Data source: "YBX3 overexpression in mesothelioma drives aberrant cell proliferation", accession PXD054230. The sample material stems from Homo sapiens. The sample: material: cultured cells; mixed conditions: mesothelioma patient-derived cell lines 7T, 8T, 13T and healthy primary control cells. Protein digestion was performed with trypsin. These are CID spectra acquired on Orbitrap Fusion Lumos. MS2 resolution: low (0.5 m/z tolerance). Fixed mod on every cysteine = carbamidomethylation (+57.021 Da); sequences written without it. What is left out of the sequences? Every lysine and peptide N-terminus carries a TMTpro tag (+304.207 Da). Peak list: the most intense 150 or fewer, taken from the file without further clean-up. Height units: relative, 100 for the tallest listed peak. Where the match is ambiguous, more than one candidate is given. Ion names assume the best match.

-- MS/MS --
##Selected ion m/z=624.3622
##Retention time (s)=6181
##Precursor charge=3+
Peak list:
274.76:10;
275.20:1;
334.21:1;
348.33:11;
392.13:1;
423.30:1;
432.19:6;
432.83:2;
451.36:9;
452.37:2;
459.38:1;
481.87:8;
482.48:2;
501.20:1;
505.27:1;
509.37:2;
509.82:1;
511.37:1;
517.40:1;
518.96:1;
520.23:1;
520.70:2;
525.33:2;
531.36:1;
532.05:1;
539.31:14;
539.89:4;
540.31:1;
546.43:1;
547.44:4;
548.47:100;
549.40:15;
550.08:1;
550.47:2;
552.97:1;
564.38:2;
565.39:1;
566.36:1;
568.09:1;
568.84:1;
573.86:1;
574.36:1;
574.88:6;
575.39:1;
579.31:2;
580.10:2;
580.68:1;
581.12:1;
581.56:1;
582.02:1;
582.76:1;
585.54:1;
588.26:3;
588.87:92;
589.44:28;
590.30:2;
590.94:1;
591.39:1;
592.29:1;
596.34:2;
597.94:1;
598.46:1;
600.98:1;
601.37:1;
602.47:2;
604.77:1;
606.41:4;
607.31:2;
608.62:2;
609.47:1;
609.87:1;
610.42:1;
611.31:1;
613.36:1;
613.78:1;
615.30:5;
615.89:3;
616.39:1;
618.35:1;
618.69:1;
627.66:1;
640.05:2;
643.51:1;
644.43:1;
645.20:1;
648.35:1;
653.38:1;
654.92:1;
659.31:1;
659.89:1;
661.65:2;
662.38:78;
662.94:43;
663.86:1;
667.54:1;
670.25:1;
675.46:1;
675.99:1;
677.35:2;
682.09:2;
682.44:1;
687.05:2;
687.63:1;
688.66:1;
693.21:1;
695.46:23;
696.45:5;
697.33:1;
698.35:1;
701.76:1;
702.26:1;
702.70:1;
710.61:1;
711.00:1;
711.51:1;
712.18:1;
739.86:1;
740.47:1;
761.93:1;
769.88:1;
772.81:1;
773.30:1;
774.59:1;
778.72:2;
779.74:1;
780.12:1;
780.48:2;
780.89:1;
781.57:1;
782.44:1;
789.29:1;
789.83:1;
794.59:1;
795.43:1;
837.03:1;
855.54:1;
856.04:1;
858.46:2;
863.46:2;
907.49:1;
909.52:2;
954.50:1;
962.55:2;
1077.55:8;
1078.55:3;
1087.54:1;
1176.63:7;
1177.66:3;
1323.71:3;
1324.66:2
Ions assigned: 451.36 -> y1+ +K, 548.47 -> y2+ +P, 274.76 -> y2++, 695.46 -> y3+ +F, 348.33 -> y3++, 909.52 -> y5+ +DV, 962.55 -> b5+, 481.87 -> b5++, 1077.55 -> b6+ +D, 539.31 -> b6++, 1176.63 -> b7+ +V, 588.87 -> b7++, 1323.71 -> b8+ +F, 662.38 -> b8++, 452.37 -> y1+ M+1, 549.40 -> y2+ M+1, 696.45 -> y3+ M+1, 1078.55 -> b6+ M+1, 1324.66 -> b8+ M+1
First choice: LQMWVDVFPK
P(correct): 99%
Mods: only the fixed ones
Monoisotopic mass: 1870.0672 Da
Precursor error: -1.3 ppm
Explained intensity: 62%
Bond coverage: 5 of 9
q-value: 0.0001
Organism: Homo sapiens
Order taken from the database: L1-V5